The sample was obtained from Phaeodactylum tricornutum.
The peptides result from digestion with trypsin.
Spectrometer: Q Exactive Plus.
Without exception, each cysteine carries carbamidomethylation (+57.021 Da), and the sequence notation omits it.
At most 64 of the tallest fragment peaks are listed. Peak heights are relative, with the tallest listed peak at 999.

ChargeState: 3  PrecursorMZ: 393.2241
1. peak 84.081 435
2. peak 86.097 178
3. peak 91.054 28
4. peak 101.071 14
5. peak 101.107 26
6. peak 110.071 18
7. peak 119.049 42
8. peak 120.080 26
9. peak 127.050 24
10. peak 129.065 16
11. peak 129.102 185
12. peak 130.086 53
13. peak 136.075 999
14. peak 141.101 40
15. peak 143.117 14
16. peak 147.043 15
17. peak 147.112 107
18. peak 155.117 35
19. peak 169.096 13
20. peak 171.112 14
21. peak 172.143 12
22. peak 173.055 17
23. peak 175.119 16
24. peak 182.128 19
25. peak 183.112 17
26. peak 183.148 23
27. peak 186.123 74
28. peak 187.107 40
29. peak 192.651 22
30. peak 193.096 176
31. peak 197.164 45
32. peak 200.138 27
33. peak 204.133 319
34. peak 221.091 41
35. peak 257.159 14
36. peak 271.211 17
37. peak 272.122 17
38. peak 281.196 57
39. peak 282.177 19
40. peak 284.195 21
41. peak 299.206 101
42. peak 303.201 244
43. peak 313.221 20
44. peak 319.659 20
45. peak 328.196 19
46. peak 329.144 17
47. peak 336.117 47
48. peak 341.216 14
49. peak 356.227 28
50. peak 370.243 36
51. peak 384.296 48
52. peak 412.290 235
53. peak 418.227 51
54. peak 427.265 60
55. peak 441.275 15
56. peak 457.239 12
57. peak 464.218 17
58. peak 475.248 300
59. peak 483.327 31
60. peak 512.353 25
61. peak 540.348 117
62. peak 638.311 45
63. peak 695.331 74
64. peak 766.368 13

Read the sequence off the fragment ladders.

The precursor is at m/z 393.2241, its charge is 3+, and its neutral mass is 1176.650 Da.

y ladder from the C-terminus, baseline water + proton = 19.018:
y1 147.112: +128.094 = K
y2 204.133: +57.021 = G
y3 303.201: +99.068 = V
y4 418.227: +115.026 = D
y5 475.248: +57.021 = G
y6 638.311: +163.063 = Y
y7 695.331: +57.020 = G
y8 766.368: +71.037 = A
Subtract the last y ion from the whole peptide (MH+): 411.29 = an unread stretch

b ladder, starting at 1.007 for a proton, read from the N-terminus:
b2 200.138: +199.131 = a gap, perhaps A + K
b3 299.206: +99.068 = V
b4 412.290: +113.084 = L/I
b5 483.327: +71.037 = A
b6 540.348: +57.021 = G

Partial sequence: <gap 199.131>VLAGYGDVGK. Any L could be I.

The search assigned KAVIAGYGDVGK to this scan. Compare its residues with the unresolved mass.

199.131: KA, 199.132 by calculation
Total: 1176.650 Da calculated, 1176.650 Da from the precursor.

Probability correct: 99%
Peak labels: 136.075 is immonium Y, 84.081 is immonium K-NH3, 204.133 is y2, 475.248 is y5, 303.201 is y3, 412.290 is b4, 129.102 is y1-H2O, 86.097 is immonium L/I, 193.096 is int(GY-CO), 540.348 is b6, 147.112 is y1, 299.206 is b3, 186.123 is y2-H2O, 695.331 is y7, 281.196 is b3-H2O, 130.086 is y1-NH3, 418.227 is y4, 384.296 is a4, 336.117 is int(YGD), 638.311 is y6, 221.091 is int(GY), 141.101 is b3-H2O++, 187.107 is y2-NH3, 483.327 is b5, 200.138 is b2, 101.107 is a1, 512.353 is a6, 284.195 is int(AVI), 319.659 is y6++, 282.177 is b3-NH3, 182.128 is b2-H2O, 183.112 is b2-NH3, 271.211 is a3, 272.122 is int(GDV), 329.144 is int(GDVG), 173.055 is int(GD), 129.065 is int(AG), 171.112 is int(AV), 143.117 is int(AV-CO), 101.071 is int(AG-CO), 341.216 is int(VIAG), 766.368 is y8, 172.143 is a2, 457.239 is y5-H2O